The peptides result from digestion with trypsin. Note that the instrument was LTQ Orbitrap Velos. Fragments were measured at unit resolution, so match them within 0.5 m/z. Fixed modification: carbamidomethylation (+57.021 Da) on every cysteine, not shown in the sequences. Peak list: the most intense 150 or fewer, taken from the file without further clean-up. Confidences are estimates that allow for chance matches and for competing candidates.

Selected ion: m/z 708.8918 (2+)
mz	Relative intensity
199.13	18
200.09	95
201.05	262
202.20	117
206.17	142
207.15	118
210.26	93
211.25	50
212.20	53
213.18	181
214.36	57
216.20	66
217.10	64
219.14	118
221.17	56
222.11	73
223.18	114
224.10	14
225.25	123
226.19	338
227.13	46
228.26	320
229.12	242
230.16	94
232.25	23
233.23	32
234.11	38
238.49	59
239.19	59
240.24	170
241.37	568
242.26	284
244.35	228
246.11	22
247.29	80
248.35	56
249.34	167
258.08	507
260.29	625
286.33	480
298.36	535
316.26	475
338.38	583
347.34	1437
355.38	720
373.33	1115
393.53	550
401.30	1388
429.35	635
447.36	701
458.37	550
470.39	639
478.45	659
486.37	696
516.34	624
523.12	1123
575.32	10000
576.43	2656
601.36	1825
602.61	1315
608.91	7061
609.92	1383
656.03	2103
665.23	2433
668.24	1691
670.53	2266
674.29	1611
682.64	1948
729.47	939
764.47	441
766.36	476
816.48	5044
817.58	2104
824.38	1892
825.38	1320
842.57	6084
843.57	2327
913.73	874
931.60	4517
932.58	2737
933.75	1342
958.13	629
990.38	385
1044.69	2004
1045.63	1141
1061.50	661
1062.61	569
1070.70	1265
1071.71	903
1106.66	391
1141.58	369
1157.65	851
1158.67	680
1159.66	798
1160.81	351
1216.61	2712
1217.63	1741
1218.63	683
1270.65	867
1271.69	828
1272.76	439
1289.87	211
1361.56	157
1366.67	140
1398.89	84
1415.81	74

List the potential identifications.
SLGDLDKLPMSLK
Estimated probability: 99%

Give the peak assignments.
201.05,b2
258.08,b3
260.29,y2
347.34,y3
373.33,b4
458.37,a5
478.45,y4
486.37,b5
523.12,y9(2+)
575.32,y5
576.43,y5+i
601.36,b6
608.91,y11(2+)
670.53,y6-H2O
729.47,b7
816.48,y7
817.58,y7+i
842.57,b8
843.57,b8+i
931.60,y8
932.58,y8+i
1044.69,y9
1045.63,y9+i
1070.70,b10
1071.71,b10+i
1157.65,b11
1158.67,b11+i
1159.66,y10
1160.81,y10+i
1216.61,y11
1217.63,y11+i
1270.65,b12
1271.69,b12+i